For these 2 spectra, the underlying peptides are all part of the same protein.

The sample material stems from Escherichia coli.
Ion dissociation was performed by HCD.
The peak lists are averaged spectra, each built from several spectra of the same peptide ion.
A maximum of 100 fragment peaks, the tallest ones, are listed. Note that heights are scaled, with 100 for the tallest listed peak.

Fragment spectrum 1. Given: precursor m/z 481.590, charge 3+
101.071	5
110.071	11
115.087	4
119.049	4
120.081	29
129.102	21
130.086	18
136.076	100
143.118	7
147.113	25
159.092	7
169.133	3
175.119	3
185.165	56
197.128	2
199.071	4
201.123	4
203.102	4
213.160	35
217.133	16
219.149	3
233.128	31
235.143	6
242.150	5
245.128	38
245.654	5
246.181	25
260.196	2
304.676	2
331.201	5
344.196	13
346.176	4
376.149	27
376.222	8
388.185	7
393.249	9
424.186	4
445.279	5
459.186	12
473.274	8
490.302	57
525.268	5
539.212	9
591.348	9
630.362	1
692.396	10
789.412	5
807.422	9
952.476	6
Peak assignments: 147.113 y(1); 246.181 y(2); 393.249 y(3); 197.128 y(3) 2+; 490.302 y(4); 245.654 y(4) 2+; 591.348 y(5); 692.396 y(6); 807.422 y(7); 213.160 b(2); 376.222 b(3); 473.274 b(4); 129.102 y(1)-H2O; 130.086 y(1)-NH3; 789.412 y(7)-H2O; 952.476 y(8)-H2O; 525.268 y(9)-H2O 2+; 185.165 a(2); 445.279 a(4); 203.102 int TT; 217.133 int PF-CO; 245.128 int PF; 344.196 int PFV; 346.176 int TPF; 376.149 int PYD; 424.186 int YPY; 539.212 int YPYD; 120.081 immonium F; 136.076 immonium Y
Leading candidate: IVYPYDTTPFVK - 99%

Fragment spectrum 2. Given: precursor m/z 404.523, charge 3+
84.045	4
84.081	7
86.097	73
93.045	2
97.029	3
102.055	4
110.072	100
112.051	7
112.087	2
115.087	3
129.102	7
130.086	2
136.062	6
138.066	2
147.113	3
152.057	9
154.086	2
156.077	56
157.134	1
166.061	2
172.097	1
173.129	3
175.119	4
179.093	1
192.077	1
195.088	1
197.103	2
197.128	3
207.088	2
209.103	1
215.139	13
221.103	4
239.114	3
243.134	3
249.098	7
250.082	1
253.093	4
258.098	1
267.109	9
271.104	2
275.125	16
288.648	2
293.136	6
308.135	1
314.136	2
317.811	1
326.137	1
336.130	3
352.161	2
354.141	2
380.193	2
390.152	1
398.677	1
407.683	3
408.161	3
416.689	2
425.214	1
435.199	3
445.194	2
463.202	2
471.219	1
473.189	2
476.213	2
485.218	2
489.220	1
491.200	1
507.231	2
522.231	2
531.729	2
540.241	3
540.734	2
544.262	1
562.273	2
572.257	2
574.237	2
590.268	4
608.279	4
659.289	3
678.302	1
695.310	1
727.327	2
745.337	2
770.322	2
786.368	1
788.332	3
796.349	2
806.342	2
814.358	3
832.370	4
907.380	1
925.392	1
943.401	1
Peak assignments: 156.077 y(1); 293.136 y(2); 408.161 y(3); 507.231 y(4); 608.279 y(5); 745.337 y(6); 832.370 y(7); 416.689 y(7) 2+; 485.218 y(8) 2+; 243.134 b(2); 380.193 b(3); 138.066 y(1)-H2O; 275.125 y(2)-H2O; 390.152 y(3)-H2O; 489.220 y(4)-H2O; 590.268 y(5)-H2O; 727.327 y(6)-H2O; 814.358 y(7)-H2O; 407.683 y(7)-H2O 2+; 476.213 y(8)-H2O 2+; 540.734 y(9)-H2O 2+; 215.139 a(2); 221.103 int HT-H2O; 239.114 int HT; 249.098 int EH-H2O; 253.093 int DH; 267.109 int EH; 336.130 int EHS-H2O; 352.161 int VDH; 354.141 int EHS; 425.214 int SHTV; 463.202 int HSHT; 491.200 int EHSH; 84.045 immonium E-H2O; 86.097 immonium L/I; 102.055 immonium E; 110.072 immonium H
Leading candidate: IEHSHTVDHH - 99%

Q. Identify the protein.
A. Multidrug efflux pump subunit AcrB (acrB, P31224).

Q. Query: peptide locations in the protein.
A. IVYPYDTTPFVK (323-334), IEHSHTVDHH (1040-1049).

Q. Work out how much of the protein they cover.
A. 2% of the protein: 22 of 1049 residues.